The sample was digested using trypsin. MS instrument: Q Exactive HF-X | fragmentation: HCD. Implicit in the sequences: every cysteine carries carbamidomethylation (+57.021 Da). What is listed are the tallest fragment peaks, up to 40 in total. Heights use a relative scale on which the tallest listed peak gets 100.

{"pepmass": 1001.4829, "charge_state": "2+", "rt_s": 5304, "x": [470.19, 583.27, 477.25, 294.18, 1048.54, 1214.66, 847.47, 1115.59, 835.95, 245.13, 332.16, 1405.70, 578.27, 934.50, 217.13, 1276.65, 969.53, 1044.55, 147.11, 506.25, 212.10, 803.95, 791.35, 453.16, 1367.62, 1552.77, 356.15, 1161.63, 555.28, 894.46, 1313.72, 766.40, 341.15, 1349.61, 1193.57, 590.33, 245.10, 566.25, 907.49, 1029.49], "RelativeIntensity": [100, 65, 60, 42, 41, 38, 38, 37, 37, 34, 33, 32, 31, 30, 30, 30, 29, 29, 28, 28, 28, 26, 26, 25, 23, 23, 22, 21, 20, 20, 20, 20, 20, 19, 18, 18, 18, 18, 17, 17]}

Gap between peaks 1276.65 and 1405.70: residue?
It works out to 129.05, which fits glutamate (E) (residue mass 129.04).

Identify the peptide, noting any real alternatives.
1) GGSFTFEDLNSGSLISGWK (confident, 99%)

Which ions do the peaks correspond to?
477.25 (y4); 1048.54 (y10); 847.47 (y8); 1405.70 (y13); 934.50 (y9); 1276.65 (y12); 147.11 (y1); 1552.77 (y14); 1161.63 (y11); 590.33 (y5)